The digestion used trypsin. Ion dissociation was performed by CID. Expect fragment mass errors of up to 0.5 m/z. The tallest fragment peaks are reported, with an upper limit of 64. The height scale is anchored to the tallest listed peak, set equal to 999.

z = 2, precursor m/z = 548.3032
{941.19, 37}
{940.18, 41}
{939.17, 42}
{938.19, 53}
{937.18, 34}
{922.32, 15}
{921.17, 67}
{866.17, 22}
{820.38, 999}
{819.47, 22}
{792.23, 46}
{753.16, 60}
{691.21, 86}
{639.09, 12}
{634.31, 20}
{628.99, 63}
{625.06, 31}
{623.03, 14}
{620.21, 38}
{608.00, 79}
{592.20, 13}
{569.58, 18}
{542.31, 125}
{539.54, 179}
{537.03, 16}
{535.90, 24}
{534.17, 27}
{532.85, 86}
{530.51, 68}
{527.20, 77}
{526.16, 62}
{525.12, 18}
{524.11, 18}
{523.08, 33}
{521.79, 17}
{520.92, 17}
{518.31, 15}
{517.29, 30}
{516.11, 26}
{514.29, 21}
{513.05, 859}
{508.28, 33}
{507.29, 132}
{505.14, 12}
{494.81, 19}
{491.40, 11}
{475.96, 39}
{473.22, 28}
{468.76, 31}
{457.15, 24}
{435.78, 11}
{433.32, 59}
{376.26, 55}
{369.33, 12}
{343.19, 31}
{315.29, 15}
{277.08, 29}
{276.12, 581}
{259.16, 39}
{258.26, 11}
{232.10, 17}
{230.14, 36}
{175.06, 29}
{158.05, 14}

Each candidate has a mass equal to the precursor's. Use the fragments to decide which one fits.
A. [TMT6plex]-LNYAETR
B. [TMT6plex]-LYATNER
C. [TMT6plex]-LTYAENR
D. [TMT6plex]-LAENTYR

[TMT6plex]-LNYAETR, listed as A. A count of matched b and y ions gives 11 for A, 5 for B, 4 for C and 5 for D.

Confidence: 95%
Peak annotations: 175.06 (y_1); 276.12 (y_2); 343.19 (b_1); 457.15 (b_2); 475.96 (y_4); 620.21 (b_3); 691.21 (b_4); 753.16 (y_6); 820.38 (b_5)